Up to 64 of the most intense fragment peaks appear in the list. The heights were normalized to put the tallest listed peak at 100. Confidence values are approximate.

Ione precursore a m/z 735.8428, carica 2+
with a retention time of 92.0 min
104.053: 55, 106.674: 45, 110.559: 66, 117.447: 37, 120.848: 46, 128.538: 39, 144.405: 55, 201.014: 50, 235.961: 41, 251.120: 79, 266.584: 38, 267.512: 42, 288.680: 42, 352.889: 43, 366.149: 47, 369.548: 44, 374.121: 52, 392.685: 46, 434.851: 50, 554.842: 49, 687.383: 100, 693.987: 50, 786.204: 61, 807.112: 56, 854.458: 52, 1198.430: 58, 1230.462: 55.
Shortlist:
- MFSMTGEPMNVVK | 60%
- something else | 40%
Precursor neutral mass: 1469.671 Da
Assignments: immonium M at 104.053, a2 at 251.120, b3 at 366.149, y6 at 687.383

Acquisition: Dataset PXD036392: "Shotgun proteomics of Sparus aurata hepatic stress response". This one is from Sparus aurata. Protease for the digest: trypsin. Measurements were performed with Q Exactive as the instrument.